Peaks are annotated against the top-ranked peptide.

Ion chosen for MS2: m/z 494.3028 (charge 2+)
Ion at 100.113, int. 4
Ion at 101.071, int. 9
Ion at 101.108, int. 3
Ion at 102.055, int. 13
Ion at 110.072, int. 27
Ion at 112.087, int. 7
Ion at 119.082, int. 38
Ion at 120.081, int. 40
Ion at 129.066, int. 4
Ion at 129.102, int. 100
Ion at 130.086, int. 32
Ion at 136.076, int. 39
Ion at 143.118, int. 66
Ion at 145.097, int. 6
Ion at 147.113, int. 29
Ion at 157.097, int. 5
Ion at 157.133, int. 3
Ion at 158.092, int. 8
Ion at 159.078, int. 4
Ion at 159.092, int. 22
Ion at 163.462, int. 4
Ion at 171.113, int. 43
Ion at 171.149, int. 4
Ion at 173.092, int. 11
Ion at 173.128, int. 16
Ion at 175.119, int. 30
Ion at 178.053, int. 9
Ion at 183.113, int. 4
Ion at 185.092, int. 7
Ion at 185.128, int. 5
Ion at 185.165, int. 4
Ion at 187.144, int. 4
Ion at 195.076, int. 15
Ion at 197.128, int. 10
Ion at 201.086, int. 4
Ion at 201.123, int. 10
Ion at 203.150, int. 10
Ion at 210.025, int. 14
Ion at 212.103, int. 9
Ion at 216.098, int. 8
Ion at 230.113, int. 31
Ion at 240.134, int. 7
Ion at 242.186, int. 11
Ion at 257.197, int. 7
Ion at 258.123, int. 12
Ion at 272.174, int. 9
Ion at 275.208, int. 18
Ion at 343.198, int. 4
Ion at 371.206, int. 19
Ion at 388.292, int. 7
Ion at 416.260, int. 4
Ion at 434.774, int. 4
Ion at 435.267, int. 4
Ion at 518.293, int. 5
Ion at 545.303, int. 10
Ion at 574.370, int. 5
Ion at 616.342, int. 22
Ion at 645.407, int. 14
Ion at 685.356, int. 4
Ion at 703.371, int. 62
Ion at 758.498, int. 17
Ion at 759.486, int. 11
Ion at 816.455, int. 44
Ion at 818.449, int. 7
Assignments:
* 101.071 = Imm-Q
* 101.108 = Imm-K
* 129.102 = y1-H2O
* 130.086 = y1-NH3
* 147.113 = y1
* 159.092 = Imm-W
* 212.103 = b2-H2O
* 230.113 = b2
* 257.197 = y2-H2O
* 275.208 = y2
* 343.198 = b3
* 388.292 = y3
* 435.267 = y7-NH3++
* 574.370 = y4
* 645.407 = y5
* 758.498 = y6
Top hit: TQLAWIKK (prob. 99%)
Modifications: none
Calculated mass: 986.5913 Da
Matched intensity: 30%
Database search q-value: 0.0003
Organism: Sus scrofa
Precursor neutral mass: 986.591 Da
Residues the ladder does not order: T1-Q2
Probably mixed in: AVLSAEQLR (2+), giving b2 171.113, y1 175.119, y3 416.260, y4 545.303, y5 616.342, y6 703.371, y7 816.455

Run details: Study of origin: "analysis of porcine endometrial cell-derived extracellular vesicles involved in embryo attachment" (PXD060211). The analysed material came from Sus scrofa domesticus. The study asks how hormone treatment of primary porcine endometrial cells changes the protein cargo of their secreted extracellular vesicles and their effect on embryo attachment. Vesicles from untreated cells and from cells treated with diestrus-like estradiol plus progesterone were compared by proteomics, with three biological replicates per group. Sample conditions: strain: primary endometrial cells; material: extracellular vesicles from cell culture medium; medium: DMEM without fetal bovine serum. The digestion used trypsin. Instrument of acquisition: Q Exactive.